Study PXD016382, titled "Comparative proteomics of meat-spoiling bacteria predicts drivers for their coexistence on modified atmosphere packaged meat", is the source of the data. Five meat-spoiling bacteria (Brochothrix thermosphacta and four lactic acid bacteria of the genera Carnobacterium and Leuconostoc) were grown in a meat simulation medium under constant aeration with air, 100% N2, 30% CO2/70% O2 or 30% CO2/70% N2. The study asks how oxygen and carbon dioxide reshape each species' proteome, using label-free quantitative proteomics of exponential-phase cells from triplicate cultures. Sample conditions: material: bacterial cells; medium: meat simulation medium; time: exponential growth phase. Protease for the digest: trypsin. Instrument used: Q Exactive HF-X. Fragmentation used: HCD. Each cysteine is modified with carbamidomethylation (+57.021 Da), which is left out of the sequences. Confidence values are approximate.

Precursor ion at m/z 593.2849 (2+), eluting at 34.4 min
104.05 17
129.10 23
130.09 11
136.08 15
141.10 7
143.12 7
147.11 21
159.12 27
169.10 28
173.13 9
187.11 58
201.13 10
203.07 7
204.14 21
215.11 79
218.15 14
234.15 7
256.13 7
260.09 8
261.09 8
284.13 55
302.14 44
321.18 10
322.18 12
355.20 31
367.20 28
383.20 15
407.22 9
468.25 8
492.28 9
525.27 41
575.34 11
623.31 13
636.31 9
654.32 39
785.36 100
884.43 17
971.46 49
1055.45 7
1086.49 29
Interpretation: VDSVMEGTYGK
Certainty: 99%
Modifications: none
Molecular formula: C50H80N12O19S
Precursor mass error: +14.2 ppm
Cleavages seen: 10 of 10
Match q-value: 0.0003
Protein: RNA pseudouridylate synthase (BTBSAS_90089, A0A1D2LPP1)
Protein positions: 174-184
Species: Brochothrix thermosphacta
Measured neutral mass: 1184.555 Da
Residues whose order the peaks leave open: none
Marked peaks:
104.05  imm. M
129.10  y1-H2O
130.09  y1-NH3
136.08  imm. Y
147.11  y1
187.11  a2
203.07  int(DS)
204.14  y2
215.11  b2
261.09  int(ME)
284.13  b3-H2O
302.14  b3
367.20  y3
383.20  b4-H2O
468.25  y4
525.27  y5
636.31  y6-H2O
654.32  y6
785.36  y7
884.43  y8
971.46  y9
1086.49  y10